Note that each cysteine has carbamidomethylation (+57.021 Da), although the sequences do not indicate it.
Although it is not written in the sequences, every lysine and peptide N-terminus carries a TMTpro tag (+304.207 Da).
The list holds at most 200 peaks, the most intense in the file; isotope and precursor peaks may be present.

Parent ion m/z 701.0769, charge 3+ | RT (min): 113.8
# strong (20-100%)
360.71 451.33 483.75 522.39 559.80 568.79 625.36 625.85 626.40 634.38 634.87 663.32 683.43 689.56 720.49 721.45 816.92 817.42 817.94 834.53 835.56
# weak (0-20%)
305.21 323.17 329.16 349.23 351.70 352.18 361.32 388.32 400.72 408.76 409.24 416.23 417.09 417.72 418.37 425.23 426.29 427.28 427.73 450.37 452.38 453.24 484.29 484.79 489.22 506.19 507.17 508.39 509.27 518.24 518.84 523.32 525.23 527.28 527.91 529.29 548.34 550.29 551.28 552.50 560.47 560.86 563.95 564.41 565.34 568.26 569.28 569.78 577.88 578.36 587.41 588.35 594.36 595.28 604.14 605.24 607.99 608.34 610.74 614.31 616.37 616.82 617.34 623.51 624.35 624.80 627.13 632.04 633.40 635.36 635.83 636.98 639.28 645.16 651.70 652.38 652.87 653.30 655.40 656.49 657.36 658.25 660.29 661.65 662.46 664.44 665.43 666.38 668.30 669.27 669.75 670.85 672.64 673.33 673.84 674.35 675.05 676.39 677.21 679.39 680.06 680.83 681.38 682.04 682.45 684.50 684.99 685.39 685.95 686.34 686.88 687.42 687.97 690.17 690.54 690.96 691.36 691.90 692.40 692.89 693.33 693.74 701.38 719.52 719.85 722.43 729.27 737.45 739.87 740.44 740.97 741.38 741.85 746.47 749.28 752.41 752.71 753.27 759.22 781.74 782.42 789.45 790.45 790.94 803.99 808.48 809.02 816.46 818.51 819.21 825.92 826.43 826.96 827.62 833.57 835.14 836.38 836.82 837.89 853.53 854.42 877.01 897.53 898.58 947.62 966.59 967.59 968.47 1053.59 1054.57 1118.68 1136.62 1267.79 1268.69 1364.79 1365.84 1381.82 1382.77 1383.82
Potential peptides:
#1 SFSNIISTLNPTAK, probability 99%
Molecular formula: C82[13C]14H159N19[15N]4O28
Theoretical neutral mass: 2100.2076 Da
Precursor mass error: +0.6 ppm
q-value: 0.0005
Protein: Glutaminyl-peptide cyclotransferase (QPCT, Q16769)
Position in protein: 119-132
Taxon: Homo sapiens
Neutral mass: 2100.209 Da
Residues the ladder does not order: S1-N4
Marked peaks:
- y1+, 451.33
- y2+, 522.39
- y3+, 623.51
- y4+, 720.49
- y4++, 360.71
- y5+, 834.53
- y6+, 947.62
- b4+, 740.44
- b5+, 853.53
- b6+, 966.59
- b7+, 1053.59
- b9+, 1267.79
- b9++, 634.38
- b10+, 1381.82
- b10++, 691.36
- b13++, 825.92
- y8++ or b8-H2O++, 568.79
- y9++ or b9-H2O++, 625.36
- y1+ M+1, 452.38
- y2+ M+1, 523.32
- y3+ M+1, 624.35
- y4+ M+1, 721.45
- b5+ M+1, 854.42
- b6+ M+1, 967.59
- b7+ M+1, 1054.57
- b10+ M+1, 1382.77

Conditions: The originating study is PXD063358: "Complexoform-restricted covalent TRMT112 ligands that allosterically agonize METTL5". Sample organism: Homo sapiens. Digestion: trypsin. Fragmentation used: CID. Fragment tolerance: 0.5 m/z.